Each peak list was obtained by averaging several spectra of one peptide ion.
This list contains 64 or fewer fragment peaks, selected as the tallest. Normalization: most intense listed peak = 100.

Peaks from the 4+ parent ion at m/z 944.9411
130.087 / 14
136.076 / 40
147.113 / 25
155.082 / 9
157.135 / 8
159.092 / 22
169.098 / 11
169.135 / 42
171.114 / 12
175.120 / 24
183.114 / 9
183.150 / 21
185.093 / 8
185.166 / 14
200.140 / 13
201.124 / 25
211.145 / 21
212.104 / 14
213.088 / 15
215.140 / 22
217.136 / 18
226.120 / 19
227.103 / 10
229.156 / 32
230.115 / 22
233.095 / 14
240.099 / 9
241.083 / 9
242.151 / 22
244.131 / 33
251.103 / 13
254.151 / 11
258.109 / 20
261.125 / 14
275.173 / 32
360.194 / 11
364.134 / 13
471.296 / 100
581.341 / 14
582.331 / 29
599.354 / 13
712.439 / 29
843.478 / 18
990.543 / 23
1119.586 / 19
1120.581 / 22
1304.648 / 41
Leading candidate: YSMPVPMM(+15.99)N(+0.98)IINGGEHADNNVDIQEFMIQPVGAK
Est. probability: 40%
Other candidates: YSMPVPM(+15.99)MN(+0.98)IINGGEHADNNVDIQEFMIQPVGAK (40%); YSM(+15.99)PVPMMNIIN(+0.98)GGEHADNNVDIQEFMIQPVGAK (5%)
Too few site-determining ions to place the modification firmly.
Species: Escherichia coli
Annotated peaks, assuming the first: 471.296 is y5, 136.076 is imm(Y), 275.173 is y3, 582.331 is y6-NH3, 712.439 is y7, 201.124 is y2-NH3, 147.113 is y1, 990.543 is y9, 242.151 is internal IQ, 230.115 is internal QE-CO, 1120.581 is y10 M+1, 258.109 is internal QE, 226.120 is internal QP, 1119.586 is y10, 843.478 is y8, 130.087 is y1-NH3, 233.095 is b2-H2O, 200.140 is y2-H2O, 364.134 is b3-H2O, 599.354 is y6, 251.103 is b2, 254.151 is internal PVG, 240.099 is internal QE-H2O

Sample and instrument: Taxonomy: Escherichia coli. How were the ions fragmented? By HCD.